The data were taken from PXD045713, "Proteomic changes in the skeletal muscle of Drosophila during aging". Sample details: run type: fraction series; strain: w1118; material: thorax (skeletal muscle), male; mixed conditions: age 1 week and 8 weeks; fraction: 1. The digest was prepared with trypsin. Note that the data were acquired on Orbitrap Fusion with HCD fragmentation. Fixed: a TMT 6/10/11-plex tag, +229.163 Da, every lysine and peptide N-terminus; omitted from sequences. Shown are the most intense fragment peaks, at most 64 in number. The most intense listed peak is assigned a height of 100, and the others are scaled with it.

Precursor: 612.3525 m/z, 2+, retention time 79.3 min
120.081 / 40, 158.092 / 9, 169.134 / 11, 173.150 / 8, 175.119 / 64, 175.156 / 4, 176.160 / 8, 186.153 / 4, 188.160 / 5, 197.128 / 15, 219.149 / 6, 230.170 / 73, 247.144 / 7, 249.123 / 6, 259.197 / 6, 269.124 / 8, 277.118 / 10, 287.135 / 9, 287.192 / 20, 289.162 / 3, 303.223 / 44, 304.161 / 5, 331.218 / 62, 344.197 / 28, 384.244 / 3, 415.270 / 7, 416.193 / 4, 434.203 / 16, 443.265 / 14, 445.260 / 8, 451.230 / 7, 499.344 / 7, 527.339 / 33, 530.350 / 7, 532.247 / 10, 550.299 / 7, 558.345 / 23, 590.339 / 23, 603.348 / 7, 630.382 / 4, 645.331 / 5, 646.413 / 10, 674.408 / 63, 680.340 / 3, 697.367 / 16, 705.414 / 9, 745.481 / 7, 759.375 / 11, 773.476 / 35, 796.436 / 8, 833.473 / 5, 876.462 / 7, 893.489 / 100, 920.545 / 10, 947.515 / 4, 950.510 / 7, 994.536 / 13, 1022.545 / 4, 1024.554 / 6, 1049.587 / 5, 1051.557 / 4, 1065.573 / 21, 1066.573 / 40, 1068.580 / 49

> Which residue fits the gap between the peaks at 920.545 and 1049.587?
It works out to 129.042, which fits glutamate (E) (residue mass 129.043).

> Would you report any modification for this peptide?
No, nothing to report.

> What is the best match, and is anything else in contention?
{"TPVFVFER": "99%"}

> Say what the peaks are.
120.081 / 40 immonium F, 158.092 / 9 y1-NH3, 169.134 / 11 PV-CO internal, 173.150 / 8 none, 175.119 / 64 y1, 175.156 / 4 none, 176.160 / 8 none, 186.153 / 4 none, 188.160 / 5 none, 197.128 / 15 PV internal, 219.149 / 6 VF-CO internal, 230.170 / 73 whole tag, 247.144 / 7 VF internal, 249.123 / 6 FE-CO internal, 259.197 / 6 none, 269.124 / 8 none, 277.118 / 10 FE internal, 287.135 / 9 y2-NH3, 287.192 / 20 none, 289.162 / 3 none, 303.223 / 44 a1, 304.161 / 5 y2, 331.218 / 62 b1, 344.197 / 28 PVF internal, 384.244 / 3 none, 415.270 / 7 none, 416.193 / 4 none, 434.203 / 16 y3-NH3, 443.265 / 14 PVFV internal, 445.260 / 8 none, 451.230 / 7 y3, 499.344 / 7 a3, 527.339 / 33 b3, 530.350 / 7 none, 532.247 / 10 none, 550.299 / 7 y4, 558.345 / 23 none, 590.339 / 23 none, 603.348 / 7 prec-H2O^2, 630.382 / 4 none, 645.331 / 5 none, 646.413 / 10 a4, 674.408 / 63 b4, 680.340 / 3 y5-NH3, 697.367 / 16 y5, 705.414 / 9 none, 745.481 / 7 a5, 759.375 / 11 none, 773.476 / 35 b5, 796.436 / 8 y6, 833.473 / 5 none, 876.462 / 7 y7-NH3, 893.489 / 100 y7, 920.545 / 10 b6, 947.515 / 4 none, 950.510 / 7 none, 994.536 / 13 none, 1022.545 / 4 none, 1024.554 / 6 none, 1049.587 / 5 b7, 1051.557 / 4 none, 1065.573 / 21 none, 1066.573 / 40 none, 1068.580 / 49 none

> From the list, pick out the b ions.
b1, b3, b4, b5, b6 and b7.

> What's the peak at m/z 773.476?
Peak m/z 773.476 -> b5: the first 5 residues (TPVFV), charge 1+.